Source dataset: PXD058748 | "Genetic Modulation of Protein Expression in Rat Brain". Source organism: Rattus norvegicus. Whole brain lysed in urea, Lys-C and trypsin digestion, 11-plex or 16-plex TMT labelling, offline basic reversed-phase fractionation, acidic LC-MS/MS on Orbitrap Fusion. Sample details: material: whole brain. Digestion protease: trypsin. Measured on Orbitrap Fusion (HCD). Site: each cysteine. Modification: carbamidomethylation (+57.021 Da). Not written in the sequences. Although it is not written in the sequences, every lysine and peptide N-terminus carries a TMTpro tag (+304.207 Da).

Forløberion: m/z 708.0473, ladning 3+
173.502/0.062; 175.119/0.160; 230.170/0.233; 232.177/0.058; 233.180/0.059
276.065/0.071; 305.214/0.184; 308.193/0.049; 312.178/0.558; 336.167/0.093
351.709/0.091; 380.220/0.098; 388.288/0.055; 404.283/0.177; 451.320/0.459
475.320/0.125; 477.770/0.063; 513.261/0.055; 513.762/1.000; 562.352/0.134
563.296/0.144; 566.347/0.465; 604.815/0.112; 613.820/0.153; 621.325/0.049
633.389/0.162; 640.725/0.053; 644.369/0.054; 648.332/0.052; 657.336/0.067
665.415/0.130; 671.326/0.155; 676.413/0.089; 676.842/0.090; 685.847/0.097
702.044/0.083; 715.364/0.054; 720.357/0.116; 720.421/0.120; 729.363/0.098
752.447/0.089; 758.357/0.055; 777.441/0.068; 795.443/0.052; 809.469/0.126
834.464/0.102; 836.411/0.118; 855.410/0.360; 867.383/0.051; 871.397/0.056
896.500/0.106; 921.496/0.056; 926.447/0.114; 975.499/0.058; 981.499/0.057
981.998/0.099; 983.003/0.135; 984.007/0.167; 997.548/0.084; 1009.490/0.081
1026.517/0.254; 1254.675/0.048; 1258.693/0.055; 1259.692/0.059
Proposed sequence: REAYSDVTSGSVDK - 0.99
PTMs: only the fixed ones
Matched intensity: 49%
Bond coverage: 8 of 13
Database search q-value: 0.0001
Stretches of unproven order: R1-D6
What each peak is:
451.320: y(1)+
566.347: y(2)+
665.415: y(3)+
752.447: y(4)+
809.469: y(5)+
896.500: y(6)+
997.548: y(7)+
1026.517: b(6)+
513.762: b(6)++
563.296: b(7)++
613.820: b(8)++
657.336: b(9)++
685.847: b(10)++
729.363: b(11)++
836.411: b(13)++
644.369: b(3)-NH3+
1009.490: b(6)-NH3+
604.815: b(8)-H2O++
648.332: b(9)-H2O++
676.842: b(10)-H2O++
720.357: b(11)-H2O++
702.044: p-H2O+++
305.214: cleaved tag